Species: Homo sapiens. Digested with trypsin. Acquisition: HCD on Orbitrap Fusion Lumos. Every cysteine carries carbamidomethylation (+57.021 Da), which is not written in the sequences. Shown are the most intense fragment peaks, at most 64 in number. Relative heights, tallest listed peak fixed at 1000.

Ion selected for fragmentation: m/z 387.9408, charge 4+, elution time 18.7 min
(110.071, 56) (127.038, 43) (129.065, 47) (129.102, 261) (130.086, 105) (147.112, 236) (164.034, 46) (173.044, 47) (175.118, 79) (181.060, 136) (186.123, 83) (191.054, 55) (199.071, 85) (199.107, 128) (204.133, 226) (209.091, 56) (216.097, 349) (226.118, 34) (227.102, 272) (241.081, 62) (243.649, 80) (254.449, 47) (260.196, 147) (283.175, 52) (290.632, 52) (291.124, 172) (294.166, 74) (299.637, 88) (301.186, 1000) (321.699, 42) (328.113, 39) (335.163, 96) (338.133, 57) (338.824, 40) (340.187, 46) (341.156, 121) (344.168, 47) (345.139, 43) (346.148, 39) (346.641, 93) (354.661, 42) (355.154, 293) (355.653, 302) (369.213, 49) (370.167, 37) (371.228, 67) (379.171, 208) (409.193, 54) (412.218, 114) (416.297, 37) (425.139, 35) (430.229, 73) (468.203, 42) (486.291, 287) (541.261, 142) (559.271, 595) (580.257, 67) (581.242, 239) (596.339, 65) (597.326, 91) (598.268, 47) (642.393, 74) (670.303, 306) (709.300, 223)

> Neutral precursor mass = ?
Using (m/z − 1.00728) × 4, the mass is 1547.734 Da.

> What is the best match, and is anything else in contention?
RHN[Deamidated]GDQPEQPELK, 0.98

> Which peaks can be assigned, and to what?
147.112	y1
260.196	y2
486.291	y4
243.649	y4++
294.166	b2
409.193	b3
581.242	b5
291.124	b5++
709.300	b6
355.154	b6++
468.203	b8++
129.102	y1-H2O
130.086	y1-NH3
371.228	y3-H2O
596.339	y5-H2O
597.326	y5-NH3
346.148	b6-H2O++
346.641	b6-NH3++
340.187	PEL internal
425.139	HN[Deamidated]GD internal
110.071	imm H

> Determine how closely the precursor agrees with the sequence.
The calculated m/z equals 387.9405; accordingly, the error equals +0.8 ppm.

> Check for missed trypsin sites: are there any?
1 missed: after R1.